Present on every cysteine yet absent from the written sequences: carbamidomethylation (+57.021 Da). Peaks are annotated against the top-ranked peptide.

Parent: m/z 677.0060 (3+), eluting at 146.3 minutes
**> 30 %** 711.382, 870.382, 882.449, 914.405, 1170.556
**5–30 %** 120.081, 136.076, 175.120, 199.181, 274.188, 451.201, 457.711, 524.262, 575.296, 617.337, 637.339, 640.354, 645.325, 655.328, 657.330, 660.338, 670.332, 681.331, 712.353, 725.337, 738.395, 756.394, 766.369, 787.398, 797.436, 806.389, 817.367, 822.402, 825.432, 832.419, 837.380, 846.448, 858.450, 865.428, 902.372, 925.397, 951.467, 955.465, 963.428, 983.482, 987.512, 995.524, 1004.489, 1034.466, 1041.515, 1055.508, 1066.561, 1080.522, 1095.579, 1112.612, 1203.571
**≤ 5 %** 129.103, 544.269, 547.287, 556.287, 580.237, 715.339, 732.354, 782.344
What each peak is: 175.12 y1 +R | 524.26 y3 +WY | 637.34 y4 +L | 738.40 y5 +T | 825.43 y6 +S | 882.45 y7 +G | 995.52 y8 +I | 1066.56 y9 +A | 963.43 b8 | 1034.47 b9 +A | 865.43 y7-NH3 | 817.37 b7-NH3 | 129.10 a2 | 136.08 immonium Y
Proposed peptide: VGKPECYEAIGSTLWYR
ID confidence: 90%
Could also be: -
Mods: only the fixed ones | Molecular formula: C92H137N23O27S | Theoretical neutral mass: 2027.9775 Da | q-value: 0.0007 | Protein match: FF domain protein (BN1205_101280, A0A125YYA9) | Taxon: Toxoplasma gondii | Observed mass: 2027.996 Da | Residues whose order the peaks leave open: V1-E8, W15-Y16

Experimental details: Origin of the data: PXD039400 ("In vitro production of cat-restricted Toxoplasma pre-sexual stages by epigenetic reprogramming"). Species listed for the study: Homo sapiens and Toxoplasma gondii RH. Experimental condition: strain: RH AP2XII-1 mAID / AP2XI-2 mAID; material: infected human foreskin fibroblast cells; genotype: AP2XII-1 and AP2XI-2 conditional double knockdown (auxin-inducible degron); treatment: indole-3-acetic acid (AP2 depletion); time: 48 h; medium: DMEM with 10% fetal bovine serum. Proteolytic enzyme: trypsin. The spectra were recorded on Q Exactive HF.